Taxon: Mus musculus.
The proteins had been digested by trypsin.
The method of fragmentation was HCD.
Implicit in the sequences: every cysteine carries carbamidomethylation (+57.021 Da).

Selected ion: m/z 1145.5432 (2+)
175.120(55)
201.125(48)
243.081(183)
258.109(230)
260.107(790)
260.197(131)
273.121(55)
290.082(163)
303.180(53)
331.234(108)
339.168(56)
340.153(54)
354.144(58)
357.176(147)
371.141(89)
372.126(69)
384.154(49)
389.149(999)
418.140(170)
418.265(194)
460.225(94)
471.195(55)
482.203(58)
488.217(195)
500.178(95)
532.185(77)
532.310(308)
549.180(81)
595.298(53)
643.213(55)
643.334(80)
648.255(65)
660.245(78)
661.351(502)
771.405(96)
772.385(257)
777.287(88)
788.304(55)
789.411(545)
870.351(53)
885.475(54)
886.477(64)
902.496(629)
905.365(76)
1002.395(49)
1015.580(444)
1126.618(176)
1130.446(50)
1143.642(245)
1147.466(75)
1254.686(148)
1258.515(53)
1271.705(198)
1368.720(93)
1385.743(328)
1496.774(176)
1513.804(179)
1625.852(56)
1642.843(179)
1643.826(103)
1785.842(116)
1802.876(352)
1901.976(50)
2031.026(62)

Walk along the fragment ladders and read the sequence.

The precursor's neutral mass is 2289.072 Da, given m/z 1145.5432 and charge 2+.

Reading from the C-terminal end, the y series starts at water plus a proton (19.018):
y2 260.197: +241.179 = a gap (could be K + L/I, in either order)
y3 331.234: +71.037 = A
y4 418.265: +87.031 = S
y5 532.310: +114.045 = N
y6 661.351: +129.041 = E
y7 789.411: +128.060 = Q
y8 902.496: +113.085 = L/I
y9 1015.580: +113.084 = L/I
y10 1143.642: +128.062 = Q
y11 1271.705: +128.063 = Q
y12 1385.743: +114.038 = N
y13 1513.804: +128.061 = Q
y14 1642.843: +129.039 = E
y15 1802.876: +160.033 = C(+57.02)
The whole peptide (MH+) lies 487.20 above the last y ion, matching a gap, left open

Beginning at a proton (1.007), read the b ions from the N-terminus:
b2 260.107: +259.100 = a gap (could be C(+57.02) + V, or M + Q, in either order)
b3 389.149: +129.042 = E
b4 488.217: +99.068 = V
b5 648.255: +160.038 = C(+57.02)
b6 777.287: +129.032 = E
b? 1147.466: +370.179 = a gap, left open

From these steps alone: <gap 259.100>EVCEQNQQLLQENSA<gap 241.179>. L stands for leucine or isoleucine, which have the same mass.

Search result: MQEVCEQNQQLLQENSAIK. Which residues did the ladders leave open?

259.100 Da is MQ, whose residues add up to 259.099.
241.179 Da is IK, whose residues add up to 241.179.
Total: 2289.073 Da calculated, 2289.072 Da from the precursor.

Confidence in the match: confident, 99%
Assignments: 243.081 (b2-NH3); 258.109 (internal QE); 260.107 (b2); 260.197 (y2); 273.121 (internal NSA); 290.082 (internal CE); 331.234 (y3); 339.168 (internal QEV-H2O); 357.176 (internal QEV); 371.141 (b3-H2O); 372.126 (b3-NH3); 389.149 (b3); 418.140 (internal CEQ); 418.265 (y4); 460.225 (a4); 471.195 (b4-NH3); 488.217 (b4); 532.185 (internal CEQN); 532.310 (y5); 643.334 (y6-H2O); 648.255 (b5); 661.351 (y6); 771.405 (y7-H2O); 772.385 (y7-NH3); 777.287 (b6); 789.411 (y7); 885.475 (y8-NH3); 902.496 (y8); 1015.580 (y9); 1126.618 (y10-NH3); 1143.642 (y10); 1147.466 (b9); 1254.686 (y11-NH3); 1271.705 (y11); 1368.720 (y12-NH3); 1385.743 (y12); 1496.774 (y13-NH3); 1513.804 (y13); 1642.843 (y14); 1785.842 (y15-NH3); 1802.876 (y15)